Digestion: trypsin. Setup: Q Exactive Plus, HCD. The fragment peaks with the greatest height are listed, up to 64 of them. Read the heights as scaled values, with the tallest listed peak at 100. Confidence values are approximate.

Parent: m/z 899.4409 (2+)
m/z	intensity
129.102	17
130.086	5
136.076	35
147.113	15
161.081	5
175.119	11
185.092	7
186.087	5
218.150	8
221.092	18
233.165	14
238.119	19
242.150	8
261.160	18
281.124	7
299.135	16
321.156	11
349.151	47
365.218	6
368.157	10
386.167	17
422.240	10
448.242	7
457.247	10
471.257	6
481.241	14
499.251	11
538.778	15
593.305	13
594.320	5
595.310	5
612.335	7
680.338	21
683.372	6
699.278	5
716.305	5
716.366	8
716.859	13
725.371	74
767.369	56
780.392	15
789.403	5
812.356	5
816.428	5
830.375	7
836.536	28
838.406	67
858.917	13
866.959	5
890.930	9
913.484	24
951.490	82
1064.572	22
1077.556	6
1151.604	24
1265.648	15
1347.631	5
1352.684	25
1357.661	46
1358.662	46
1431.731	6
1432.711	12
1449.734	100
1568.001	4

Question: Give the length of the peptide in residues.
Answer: Length: 18 residues.

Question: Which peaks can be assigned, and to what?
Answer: 147.113 = y_1 +K, 218.150 = y_2 +A, 365.218 = y_3 +F, 422.240 = y_4 +G, 593.305 = y_6 +GN, 680.338 = y_7 +S, 767.369 = y_8 +S, 838.406 = y_9 +A, 951.490 = y_10 +L, 1064.572 = y_11 +I, 1151.604 = y_12 +S, 1265.648 = y_13 +N, 1352.684 = y_14 +S, 1449.734 = y_15 +P, 725.371 = y_15++, 789.403 = y_16++ +Q, 221.092 = b_2 +YG, 349.151 = b_3 +Q, 129.102 = y_1-H2O, 130.086 = y_1-NH3, 1431.731 = y_15-H2O, 1432.711 = y_15-NH3, 716.366 = y_15-H2O++, 716.859 = y_15-NH3++, 780.392 = y_16-H2O++, 716.305 = b_7-H2O, 830.375 = b_8-NH3, 321.156 = a_3, 890.930 = precursor-NH3++, 185.092 = internal-PS, 186.087 = internal-GQ, 281.124 = internal-PSN-H2O, 299.135 = internal-PSN, 386.167 = internal-PSNS, 499.251 = internal-PSNSI, 612.335 = internal-PSNSIL, 136.076 = Y immonium

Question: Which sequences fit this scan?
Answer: YGQPSNSILASSGNGFAK, 99%

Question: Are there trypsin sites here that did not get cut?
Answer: It has none.

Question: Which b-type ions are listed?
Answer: b2 and b3.

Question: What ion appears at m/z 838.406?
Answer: At m/z 838.406: y_9, corresponding to the last 9 residues (ASSGNGFAK), charge 1+.

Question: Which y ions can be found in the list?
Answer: y1, y2, y3, y4, y6, y7, y8, y9, y10, y11, y12, y13, y14, y15 and y16.